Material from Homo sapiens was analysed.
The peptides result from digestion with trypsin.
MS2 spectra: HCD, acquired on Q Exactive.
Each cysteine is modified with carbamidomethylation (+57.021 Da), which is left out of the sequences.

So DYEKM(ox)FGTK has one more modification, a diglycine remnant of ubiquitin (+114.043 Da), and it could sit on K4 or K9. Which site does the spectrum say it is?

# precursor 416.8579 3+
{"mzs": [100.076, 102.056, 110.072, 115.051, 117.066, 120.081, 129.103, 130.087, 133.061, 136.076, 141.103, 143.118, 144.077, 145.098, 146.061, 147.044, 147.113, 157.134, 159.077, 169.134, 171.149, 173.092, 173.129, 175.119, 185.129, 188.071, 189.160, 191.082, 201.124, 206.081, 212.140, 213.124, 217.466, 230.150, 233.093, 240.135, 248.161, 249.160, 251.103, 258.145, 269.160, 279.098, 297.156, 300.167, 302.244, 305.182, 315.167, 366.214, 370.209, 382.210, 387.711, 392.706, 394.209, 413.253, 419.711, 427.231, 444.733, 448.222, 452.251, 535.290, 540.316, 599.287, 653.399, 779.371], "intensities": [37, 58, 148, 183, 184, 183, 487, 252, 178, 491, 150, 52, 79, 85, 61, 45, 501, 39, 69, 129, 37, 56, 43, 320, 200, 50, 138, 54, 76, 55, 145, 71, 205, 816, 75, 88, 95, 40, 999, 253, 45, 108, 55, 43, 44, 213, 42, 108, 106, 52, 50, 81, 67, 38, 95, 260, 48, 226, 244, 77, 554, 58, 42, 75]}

With the modification on K4 there is a fit to y1 at 147.113, y3 at 305.182 and y4 at 452.251; with it on K9 there is not. The location is K4: DYEK(gg)M(ox)FGTK.

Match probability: 99%
Matched peaks:
* 102.056 = imm. E
* 120.081 = imm. F
* 129.103 = y1-H2O
* 130.087 = y1-NH3
* 136.076 = imm. Y
* 147.113 = y1
* 230.150 = y2-H2O
* 248.161 = y2
* 251.103 = a2
* 279.098 = b2
* 305.182 = y3
* 452.251 = y4
* 535.290 = y5-CH4SO
* 599.287 = y5